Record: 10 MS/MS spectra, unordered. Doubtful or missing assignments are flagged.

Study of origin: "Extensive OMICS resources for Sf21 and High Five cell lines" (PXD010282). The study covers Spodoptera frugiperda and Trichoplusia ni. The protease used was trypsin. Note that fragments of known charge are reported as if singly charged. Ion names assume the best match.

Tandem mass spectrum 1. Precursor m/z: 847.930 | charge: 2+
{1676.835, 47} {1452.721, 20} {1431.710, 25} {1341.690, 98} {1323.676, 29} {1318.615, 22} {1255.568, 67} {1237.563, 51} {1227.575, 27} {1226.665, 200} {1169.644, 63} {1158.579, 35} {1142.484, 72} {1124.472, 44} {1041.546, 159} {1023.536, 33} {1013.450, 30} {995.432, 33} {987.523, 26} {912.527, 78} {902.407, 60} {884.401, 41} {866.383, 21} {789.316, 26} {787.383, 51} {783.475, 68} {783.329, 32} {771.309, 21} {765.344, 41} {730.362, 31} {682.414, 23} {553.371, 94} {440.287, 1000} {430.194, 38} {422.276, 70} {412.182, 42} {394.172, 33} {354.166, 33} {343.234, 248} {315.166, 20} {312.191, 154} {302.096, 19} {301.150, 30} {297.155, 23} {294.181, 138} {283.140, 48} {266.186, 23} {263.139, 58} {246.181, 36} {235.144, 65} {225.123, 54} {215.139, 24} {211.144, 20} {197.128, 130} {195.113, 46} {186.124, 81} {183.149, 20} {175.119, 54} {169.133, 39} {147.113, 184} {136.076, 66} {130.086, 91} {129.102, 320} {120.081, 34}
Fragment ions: nothing assigned
First choice: unassigned
Precursor neutral mass: 1693.845 Da

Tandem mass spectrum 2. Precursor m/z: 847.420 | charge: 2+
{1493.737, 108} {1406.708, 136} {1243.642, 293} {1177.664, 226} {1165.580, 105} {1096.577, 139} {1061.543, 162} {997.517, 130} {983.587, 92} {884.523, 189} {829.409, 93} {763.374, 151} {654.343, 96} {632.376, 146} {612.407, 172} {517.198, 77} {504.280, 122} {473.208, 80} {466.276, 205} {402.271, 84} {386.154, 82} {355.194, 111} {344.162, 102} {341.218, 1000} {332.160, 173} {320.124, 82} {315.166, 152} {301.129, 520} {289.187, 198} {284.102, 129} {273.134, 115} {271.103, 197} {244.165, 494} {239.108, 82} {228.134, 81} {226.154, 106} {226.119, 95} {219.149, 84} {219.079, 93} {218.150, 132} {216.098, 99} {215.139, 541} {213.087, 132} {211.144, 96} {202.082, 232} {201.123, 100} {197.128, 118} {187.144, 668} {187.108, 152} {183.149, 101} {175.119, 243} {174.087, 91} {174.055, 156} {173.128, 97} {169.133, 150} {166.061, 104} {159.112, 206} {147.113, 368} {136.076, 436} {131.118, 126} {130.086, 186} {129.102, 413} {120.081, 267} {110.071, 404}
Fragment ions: nothing assigned
First choice: no confident match
Precursor neutral mass: 1692.825 Da

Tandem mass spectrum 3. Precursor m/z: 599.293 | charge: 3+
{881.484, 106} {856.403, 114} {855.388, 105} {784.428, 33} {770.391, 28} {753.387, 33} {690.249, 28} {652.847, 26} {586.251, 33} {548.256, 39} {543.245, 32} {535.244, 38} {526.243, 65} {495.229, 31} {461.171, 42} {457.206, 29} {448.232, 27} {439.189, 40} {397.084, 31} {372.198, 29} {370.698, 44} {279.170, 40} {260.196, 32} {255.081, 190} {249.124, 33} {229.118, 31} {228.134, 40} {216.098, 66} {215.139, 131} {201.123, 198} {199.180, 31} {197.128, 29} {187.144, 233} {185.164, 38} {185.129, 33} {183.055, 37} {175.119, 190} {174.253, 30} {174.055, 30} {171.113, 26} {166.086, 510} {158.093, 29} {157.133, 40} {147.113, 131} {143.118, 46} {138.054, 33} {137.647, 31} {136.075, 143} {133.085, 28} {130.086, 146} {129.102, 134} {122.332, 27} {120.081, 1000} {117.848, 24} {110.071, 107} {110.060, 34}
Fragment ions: nothing assigned
First choice: no confident match
Precursor neutral mass: 1794.857 Da

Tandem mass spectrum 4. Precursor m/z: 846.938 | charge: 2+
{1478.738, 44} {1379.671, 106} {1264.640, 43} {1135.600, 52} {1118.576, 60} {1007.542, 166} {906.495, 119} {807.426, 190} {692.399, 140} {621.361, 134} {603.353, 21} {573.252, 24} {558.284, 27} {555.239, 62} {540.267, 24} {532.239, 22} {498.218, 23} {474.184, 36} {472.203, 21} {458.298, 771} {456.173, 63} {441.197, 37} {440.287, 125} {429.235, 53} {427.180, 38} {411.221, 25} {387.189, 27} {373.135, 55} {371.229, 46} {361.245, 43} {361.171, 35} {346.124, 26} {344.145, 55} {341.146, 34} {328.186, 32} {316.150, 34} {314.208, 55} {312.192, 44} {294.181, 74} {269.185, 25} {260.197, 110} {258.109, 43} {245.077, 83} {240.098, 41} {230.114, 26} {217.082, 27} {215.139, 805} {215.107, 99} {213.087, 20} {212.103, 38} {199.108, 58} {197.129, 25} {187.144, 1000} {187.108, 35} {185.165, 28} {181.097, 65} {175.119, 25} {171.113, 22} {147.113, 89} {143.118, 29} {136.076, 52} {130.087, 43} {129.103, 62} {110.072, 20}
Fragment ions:
m/z 147.11: y1
m/z 260.20: y2
m/z 361.25: y3
m/z 458.30: y4
m/z 621.36: y5
m/z 692.40: y6
m/z 807.43: y7
m/z 906.50: y8
m/z 1007.54: y9
m/z 1135.60: y10
m/z 1264.64: y11
m/z 1379.67: y12
m/z 1478.74: y13
m/z 215.14: b2
m/z 314.21: b3
m/z 429.24: b4
m/z 129.10: y1-H2O
m/z 130.09: y1-NH3
m/z 440.29: y4-H2O
m/z 603.35: y5-H2O
m/z 1118.58: y10-NH3
m/z 197.13: b2-H2O
m/z 411.22: b4-H2O
m/z 540.27: b5-H2O
m/z 187.14: a2
m/z 171.11: internal PT-CO
m/z 181.10: internal PT-H2O
m/z 199.11: internal PT
m/z 212.10: internal QT-H2O
m/z 217.08: internal DE-CO
m/z 230.11: internal QT
m/z 240.10: internal EQ-H2O
m/z 245.08: internal DE
m/z 258.11: internal EQ
m/z 294.18: internal PTI-H2O
m/z 312.19: internal PTI
m/z 316.15: internal TVD
m/z 328.19: internal LVD
m/z 344.15: internal VDE
m/z 373.14: internal DEQ
m/z 387.19: internal TVDA
m/z 472.20: internal VDEQ
m/z 474.18: internal DEQT
m/z 136.08: immonium Y
First choice: TLVDEQTVDAYPTIK
Reliability: confident
Other possibilities: none in contention
Mods: none
Elemental formula: C75H121N17O27
Share of listed intensity explained: 88%
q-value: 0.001
Precursor neutral mass: 1691.861 Da
Residues whose order the peaks leave open: T1-L2

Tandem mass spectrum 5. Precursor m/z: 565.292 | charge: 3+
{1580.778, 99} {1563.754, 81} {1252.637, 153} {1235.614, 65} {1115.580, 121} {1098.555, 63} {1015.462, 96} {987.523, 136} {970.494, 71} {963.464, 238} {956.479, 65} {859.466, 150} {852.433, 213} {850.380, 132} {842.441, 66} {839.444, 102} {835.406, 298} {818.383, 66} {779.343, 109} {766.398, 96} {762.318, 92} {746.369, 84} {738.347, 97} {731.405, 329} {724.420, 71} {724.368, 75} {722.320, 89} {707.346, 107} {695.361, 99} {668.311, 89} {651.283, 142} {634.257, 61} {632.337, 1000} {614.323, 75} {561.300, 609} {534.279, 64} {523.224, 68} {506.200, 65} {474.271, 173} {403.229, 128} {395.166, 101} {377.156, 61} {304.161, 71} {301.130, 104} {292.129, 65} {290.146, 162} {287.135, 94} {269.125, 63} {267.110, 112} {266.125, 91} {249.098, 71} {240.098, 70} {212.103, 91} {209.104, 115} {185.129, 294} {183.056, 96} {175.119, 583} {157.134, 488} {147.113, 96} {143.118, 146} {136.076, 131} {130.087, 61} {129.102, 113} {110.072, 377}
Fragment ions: nothing assigned
First choice: not identified
Precursor neutral mass: 1692.854 Da

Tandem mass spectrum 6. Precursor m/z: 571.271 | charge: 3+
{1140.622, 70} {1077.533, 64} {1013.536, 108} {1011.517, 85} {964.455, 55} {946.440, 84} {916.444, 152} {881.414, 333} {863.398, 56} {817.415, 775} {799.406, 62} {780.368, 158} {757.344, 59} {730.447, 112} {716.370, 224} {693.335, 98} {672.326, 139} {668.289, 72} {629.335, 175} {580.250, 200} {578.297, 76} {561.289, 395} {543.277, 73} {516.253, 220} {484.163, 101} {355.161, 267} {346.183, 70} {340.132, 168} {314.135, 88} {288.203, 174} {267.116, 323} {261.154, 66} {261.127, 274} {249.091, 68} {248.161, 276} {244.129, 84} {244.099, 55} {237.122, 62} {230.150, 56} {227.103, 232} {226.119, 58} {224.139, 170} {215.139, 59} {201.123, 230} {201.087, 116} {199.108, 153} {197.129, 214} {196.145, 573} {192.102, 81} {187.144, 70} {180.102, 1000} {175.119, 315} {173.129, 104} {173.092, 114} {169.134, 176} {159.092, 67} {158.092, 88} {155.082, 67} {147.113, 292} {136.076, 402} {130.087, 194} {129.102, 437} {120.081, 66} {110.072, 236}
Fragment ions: nothing assigned
First choice: unassigned
Precursor neutral mass: 1710.791 Da

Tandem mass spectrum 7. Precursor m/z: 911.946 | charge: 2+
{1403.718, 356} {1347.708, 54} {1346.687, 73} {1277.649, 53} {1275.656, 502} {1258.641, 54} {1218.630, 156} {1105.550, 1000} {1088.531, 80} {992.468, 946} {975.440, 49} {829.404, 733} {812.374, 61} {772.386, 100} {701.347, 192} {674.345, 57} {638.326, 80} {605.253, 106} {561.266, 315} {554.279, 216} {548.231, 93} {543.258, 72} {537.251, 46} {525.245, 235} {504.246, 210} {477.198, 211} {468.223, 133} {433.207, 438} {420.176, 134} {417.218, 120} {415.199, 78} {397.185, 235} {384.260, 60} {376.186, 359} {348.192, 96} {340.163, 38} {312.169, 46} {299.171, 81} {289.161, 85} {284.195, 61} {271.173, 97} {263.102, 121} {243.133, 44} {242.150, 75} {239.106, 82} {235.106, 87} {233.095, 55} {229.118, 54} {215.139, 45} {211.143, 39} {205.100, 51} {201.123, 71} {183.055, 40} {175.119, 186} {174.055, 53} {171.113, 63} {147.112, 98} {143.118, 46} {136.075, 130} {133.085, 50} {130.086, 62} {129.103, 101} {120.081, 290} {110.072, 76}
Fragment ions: nothing assigned
First choice: no confident match
Precursor neutral mass: 1821.877 Da

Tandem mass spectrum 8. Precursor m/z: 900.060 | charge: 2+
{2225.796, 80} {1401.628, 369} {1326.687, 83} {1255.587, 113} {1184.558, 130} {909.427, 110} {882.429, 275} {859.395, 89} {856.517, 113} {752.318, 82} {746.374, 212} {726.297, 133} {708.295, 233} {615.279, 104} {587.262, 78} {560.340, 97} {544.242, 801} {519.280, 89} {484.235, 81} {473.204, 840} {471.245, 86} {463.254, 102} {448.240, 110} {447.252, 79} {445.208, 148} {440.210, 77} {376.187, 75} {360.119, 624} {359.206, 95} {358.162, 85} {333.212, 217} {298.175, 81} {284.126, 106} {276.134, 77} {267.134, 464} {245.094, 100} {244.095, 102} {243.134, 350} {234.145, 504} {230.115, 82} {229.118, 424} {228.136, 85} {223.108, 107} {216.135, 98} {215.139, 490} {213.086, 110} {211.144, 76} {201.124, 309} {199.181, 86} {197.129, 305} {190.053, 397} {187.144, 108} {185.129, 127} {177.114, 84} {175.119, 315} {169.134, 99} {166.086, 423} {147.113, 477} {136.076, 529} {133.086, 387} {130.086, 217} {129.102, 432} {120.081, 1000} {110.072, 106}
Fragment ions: nothing assigned
First choice: unidentified
Precursor neutral mass: 1798.105 Da

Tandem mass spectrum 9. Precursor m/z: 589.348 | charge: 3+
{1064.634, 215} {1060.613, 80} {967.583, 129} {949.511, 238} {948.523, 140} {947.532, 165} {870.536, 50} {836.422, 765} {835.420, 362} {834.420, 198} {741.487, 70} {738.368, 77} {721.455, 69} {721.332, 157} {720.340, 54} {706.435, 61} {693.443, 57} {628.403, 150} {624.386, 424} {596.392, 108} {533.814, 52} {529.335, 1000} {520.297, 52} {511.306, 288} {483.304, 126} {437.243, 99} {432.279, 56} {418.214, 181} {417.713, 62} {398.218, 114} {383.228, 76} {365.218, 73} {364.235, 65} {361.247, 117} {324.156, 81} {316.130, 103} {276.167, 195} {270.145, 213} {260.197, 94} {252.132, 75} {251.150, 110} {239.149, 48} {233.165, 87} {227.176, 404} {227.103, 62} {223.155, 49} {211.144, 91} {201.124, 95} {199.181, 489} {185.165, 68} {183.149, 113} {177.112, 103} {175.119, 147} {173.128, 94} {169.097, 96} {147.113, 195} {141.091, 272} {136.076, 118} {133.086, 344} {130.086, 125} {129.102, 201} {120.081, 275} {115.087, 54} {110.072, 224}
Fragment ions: nothing assigned
First choice: no reliable match
Precursor neutral mass: 1765.022 Da

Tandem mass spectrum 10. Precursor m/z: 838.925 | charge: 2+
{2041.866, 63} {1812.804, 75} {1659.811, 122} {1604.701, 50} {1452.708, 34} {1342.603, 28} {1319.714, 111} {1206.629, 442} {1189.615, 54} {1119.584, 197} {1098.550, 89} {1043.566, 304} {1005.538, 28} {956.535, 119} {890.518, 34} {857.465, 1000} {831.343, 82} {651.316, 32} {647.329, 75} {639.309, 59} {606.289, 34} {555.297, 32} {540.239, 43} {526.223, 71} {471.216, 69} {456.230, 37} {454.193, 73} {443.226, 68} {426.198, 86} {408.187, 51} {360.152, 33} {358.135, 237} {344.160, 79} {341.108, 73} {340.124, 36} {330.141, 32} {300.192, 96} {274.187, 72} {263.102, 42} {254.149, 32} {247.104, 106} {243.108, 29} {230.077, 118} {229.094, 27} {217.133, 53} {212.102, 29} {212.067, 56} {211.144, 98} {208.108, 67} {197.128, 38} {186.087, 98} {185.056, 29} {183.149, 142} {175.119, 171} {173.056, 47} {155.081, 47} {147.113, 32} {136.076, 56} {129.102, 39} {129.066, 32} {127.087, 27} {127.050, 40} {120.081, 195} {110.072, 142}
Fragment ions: nothing assigned
First choice: no peptide assigned
Precursor neutral mass: 1675.835 Da